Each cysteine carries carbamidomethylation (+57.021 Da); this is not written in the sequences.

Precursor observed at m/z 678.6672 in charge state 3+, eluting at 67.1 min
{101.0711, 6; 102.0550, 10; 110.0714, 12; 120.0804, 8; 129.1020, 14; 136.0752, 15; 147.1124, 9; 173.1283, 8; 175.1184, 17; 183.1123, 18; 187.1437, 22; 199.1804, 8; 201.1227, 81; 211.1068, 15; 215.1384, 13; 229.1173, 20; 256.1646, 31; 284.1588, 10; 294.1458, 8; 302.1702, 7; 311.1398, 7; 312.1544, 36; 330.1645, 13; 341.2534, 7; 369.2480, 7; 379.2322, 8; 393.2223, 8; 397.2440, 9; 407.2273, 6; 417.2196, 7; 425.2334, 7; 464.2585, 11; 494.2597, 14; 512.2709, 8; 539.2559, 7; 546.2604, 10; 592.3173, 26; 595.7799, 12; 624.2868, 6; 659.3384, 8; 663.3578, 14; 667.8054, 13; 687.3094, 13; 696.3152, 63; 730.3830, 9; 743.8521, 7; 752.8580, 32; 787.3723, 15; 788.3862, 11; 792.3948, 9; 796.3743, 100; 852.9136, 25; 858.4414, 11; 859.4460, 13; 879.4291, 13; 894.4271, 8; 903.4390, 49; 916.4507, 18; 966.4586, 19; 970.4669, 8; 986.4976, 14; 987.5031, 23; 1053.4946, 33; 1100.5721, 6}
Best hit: EVTLSLGSGHSSSEAGAAAFR 99%
Modifications: none
Formula: C85H136N26O32
Precursor mass error: -0.8 ppm
Intensity explained: 69%
Species: Marchantia polymorpha
Neutral mass: 2032.980 Da
Fragment matches: y17 2+ (796.37), a2 (201.12), y15 2+ (696.32), y19 2+ (903.44), b3-H2O (312.15), y11 (1053.49), y16 2+ (752.86), y6 (592.32), y18 2+ (852.91), int TL-CO (187.14), b2 (229.12), y10 (966.46), y1 (175.12), y17-H2O 2+ (787.37), b2-H2O (211.11), y7 (663.36), b3 (330.16), y15-H2O 2+ (687.31), y14 2+ (667.81), y9 (879.43), int TL (215.14), y12 2+ (595.78), Imm-H (110.07), y4 (464.26), a1 (102.06), y8 (792.39), b5-H2O (512.27), Imm-F (120.08), y19-H2O 2+ (894.43), y3 (393.22), b4-H2O (425.23), a3 (302.17), y16-H2O 2+ (743.85), y13 2+ (624.29)
Apparently also in the isolation window: AALIQQALEQNR (2+), giving b3 (256.16), b4 (369.25), y3 (417.22), y4 (546.26), y6 (730.38), y7 (858.44), y8 (986.50)

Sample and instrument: Derived from Marchantia polymorpha. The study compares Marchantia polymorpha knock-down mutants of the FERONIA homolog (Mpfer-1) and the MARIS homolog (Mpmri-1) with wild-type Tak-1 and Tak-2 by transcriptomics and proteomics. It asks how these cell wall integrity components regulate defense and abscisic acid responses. Sample details: run type: fraction series; material: thallus with rhizoids; pooled conditions: Tak-1, Tak-2, Mpfer-1, Mpmri-1; extract: strong cation exchange fractionation; fraction: SCX fraction 8. Cleavage enzyme: trypsin. Instrument: Q Exactive Plus (fragmentation by HCD).